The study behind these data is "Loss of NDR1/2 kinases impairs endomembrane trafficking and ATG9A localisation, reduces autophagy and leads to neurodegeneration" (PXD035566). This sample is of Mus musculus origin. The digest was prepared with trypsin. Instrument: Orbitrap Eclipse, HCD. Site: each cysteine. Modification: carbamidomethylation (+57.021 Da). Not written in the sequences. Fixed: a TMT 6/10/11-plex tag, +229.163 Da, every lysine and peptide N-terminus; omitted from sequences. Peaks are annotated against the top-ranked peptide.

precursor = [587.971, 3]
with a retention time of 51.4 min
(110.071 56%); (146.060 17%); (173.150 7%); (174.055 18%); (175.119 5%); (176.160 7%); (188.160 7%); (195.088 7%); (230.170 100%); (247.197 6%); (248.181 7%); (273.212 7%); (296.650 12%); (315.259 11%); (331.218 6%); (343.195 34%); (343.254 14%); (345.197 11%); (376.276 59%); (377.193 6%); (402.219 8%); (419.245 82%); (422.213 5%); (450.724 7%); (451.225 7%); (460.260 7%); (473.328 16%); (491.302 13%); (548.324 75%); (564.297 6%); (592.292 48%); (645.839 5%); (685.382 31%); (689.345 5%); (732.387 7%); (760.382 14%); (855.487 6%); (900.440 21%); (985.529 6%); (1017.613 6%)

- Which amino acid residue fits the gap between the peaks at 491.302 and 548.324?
  A residue mass of 57.021, that of glycine (G), matches the observed gap of 57.022.

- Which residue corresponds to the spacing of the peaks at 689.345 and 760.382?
  Between the peaks lies a gap of 71.037, matching alanine (A), for which the residue mass is 71.037.

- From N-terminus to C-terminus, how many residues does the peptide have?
  The peptide is 12 residues long.

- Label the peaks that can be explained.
  y1: 376.28
y2: 491.30
y3: 548.32
y4: 685.38
y4++: 343.20
y6: 855.49
b1: 345.20
b2: 402.22
b3: 592.29
b4: 689.35
b5: 760.38
y6-H2O++: 419.25
b7-CH4SO: 900.44
a3: 564.30
a5: 732.39
internal HG: 195.09
imm. H: 110.07
cleaved tag: 230.17

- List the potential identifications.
  DGW(kyn)PAM(ox)GIHGDK [very likely]

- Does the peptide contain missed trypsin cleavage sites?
  Zero.